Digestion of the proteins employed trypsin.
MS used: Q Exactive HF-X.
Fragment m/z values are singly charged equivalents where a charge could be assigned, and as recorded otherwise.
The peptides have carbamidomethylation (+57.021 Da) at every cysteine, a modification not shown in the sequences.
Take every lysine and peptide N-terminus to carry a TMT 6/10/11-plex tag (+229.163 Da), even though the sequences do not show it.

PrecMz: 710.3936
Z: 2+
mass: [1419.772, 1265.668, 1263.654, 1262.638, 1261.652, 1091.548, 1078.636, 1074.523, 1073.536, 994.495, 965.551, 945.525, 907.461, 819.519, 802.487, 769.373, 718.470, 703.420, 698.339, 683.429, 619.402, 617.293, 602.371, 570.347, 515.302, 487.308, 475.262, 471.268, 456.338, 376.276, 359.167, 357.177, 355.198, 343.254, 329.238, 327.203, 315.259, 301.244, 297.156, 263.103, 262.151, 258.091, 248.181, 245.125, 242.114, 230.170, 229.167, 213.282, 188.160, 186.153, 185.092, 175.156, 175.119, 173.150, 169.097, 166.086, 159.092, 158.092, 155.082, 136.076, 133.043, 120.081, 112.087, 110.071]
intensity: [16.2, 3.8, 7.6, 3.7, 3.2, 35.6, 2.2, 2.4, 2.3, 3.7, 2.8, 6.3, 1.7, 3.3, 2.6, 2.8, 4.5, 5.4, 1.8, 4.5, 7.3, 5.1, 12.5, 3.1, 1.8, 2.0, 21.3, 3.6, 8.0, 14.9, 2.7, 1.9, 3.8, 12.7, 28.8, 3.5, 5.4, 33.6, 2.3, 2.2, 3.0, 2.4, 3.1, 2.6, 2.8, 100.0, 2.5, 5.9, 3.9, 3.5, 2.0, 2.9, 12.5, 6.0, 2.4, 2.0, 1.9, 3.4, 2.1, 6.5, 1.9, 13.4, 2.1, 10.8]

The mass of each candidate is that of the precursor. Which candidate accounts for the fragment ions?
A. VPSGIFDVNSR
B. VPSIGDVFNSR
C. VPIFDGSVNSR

Answer: A

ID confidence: 0.99
Fragment ions: intact tag at 230.170 | y10 at 1091.548 | a1 at 301.244 | b1 at 329.238 | y4 at 475.262 | prec at 1419.772 | imm F at 120.081 | y1 at 175.119 | b7 at 945.525 | PSGIFD internal at 617.293 | b5 at 683.429 | PSGI internal at 355.198 | y9 at 994.495 | y1-NH3 at 158.092 | b4 at 570.347 | y2 at 262.151 | PSG internal at 242.114 | y3-NH3 at 359.167 | y2-NH3 at 245.125 | y10-NH3 at 1074.523 | y10-H2O at 1073.536 | imm R-NH3 at 112.087 | y8 at 907.461